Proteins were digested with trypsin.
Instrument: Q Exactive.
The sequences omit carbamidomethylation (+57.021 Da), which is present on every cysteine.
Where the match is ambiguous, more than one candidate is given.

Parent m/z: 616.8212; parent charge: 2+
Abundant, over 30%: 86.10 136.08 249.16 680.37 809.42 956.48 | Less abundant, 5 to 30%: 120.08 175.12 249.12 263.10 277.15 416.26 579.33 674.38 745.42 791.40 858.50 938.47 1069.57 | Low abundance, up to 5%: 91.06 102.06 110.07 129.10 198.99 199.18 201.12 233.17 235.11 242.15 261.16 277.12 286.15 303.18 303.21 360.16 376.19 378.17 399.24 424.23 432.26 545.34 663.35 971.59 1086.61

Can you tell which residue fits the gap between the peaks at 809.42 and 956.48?
Subtraction gives 147.06, which matches the residue mass of phenylalanine (F) (147.07).

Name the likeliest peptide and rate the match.
YLFETYLQR, probability 0.99

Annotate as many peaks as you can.
86.10 = immonium L/I; 102.06 = immonium E; 120.08 = immonium F; 136.08 = immonium Y; 175.12 = y1; 233.17 = int. LF-CO; 242.15 = int. LQ; 249.12 = int. FE-CO; 249.16 = a2; 261.16 = int. LF; 277.12 = int. FE; 277.15 = b2; 286.15 = y2-NH3; 303.18 = y2; 360.16 = int. FET-H2O; 378.17 = int. FET; 399.24 = y3-NH3; 416.26 = y3; 424.23 = b3; 579.33 = y4; 663.35 = y5-NH3; 680.37 = y5; 791.40 = y6-H2O; 809.42 = y6; 938.47 = y7-H2O; 956.48 = y7; 1069.57 = y8
Further peaks fit a co-eluting peptide: FDILAEIEKR [z=2] - 263.10 = b2; 303.21 = y2; 376.19 = b3; 432.26 = y3; 545.34 = y4; 674.38 = y5; 745.42 = y6; 858.50 = y7; 971.59 = y8; 1086.61 = y9